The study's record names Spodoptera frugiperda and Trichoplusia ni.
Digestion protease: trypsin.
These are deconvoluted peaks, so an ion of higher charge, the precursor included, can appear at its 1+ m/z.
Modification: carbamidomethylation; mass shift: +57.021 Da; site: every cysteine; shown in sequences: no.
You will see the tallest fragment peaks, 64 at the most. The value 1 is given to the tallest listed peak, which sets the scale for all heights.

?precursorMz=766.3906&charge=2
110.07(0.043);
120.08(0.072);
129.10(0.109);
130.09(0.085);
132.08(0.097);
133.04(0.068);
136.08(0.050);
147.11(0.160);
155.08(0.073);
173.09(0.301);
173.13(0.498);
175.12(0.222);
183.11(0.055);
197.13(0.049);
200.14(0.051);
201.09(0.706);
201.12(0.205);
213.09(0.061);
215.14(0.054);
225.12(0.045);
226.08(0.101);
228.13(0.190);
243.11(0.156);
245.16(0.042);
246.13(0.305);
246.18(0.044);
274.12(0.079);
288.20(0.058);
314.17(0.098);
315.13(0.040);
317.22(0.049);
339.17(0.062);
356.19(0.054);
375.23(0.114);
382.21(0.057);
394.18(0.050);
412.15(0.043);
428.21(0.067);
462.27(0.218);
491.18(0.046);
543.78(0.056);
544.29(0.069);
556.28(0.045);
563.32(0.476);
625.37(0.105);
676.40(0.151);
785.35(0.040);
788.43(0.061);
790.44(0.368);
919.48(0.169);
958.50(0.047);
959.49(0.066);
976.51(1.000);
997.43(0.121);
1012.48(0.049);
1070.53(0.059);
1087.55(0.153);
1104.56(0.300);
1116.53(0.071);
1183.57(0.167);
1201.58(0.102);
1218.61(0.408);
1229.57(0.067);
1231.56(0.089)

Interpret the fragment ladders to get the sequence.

A neutral mass of 1530.767 Da follows from the precursor at m/z 766.3906 with charge 2+.

y ions in order from the C-terminus, measured from water plus a proton (19.018):
y1 175.12: +156.10 = R
y2 288.20: +113.08 = L/I
y3 375.23: +87.03 = S
y4 462.27: +87.04 = S
y5 563.32: +101.05 = T
y6 676.40: +113.08 = L/I
y7 790.44: +114.04 = N
y8 919.48: +129.04 = E
y9 976.51: +57.03 = G
y10 1104.56: +128.05 = Q
y11 1218.61: +114.05 = N
Last y ion to MH+: 313.16 = a gap of unknown composition

From a start of one proton (1.007), the b ions read from the N-terminal end:
b2 201.09: +200.08 = a gap, perhaps A + E
b3 314.17: +113.08 = L/I
b4 428.21: +114.04 = N
b5 556.28: +128.07 = Q

Putting the steps together: [gap 200.08]LNQGENLTSSLR. This is not a full sequence. L = Leu or Ile.

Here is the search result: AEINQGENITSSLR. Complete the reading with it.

Gap 200.08 -> AE (200.080)
Total: 1530.764 Da calculated, 1530.767 Da from the precursor.

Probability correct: 99%
Annotation: 173.09 = a2, 173.13 = int(SL-CO), 175.12 = y1, 183.11 = int(SL-H2O), 197.13 = int(IT-H2O), 200.14 = int(IN-CO), 201.09 = b2, 201.12 = int(SL), 215.14 = int(IT), 228.13 = int(IN), 243.11 = int(NQ), 288.20 = y2, 314.17 = b3, 315.13 = int(QGE), 356.19 = int(INQ), 375.23 = y3, 428.21 = b4, 462.27 = y4, 543.78 = y10-H2O++, 544.29 = y10-H2O++ M+1, 556.28 = b5, 563.32 = y5, 676.40 = y6, 790.44 = y7, 919.48 = y8, 958.50 = y9-H2O, 959.49 = y9-NH3, 976.51 = y9, 1104.56 = y10, 1201.58 = y11-NH3, 1218.61 = y11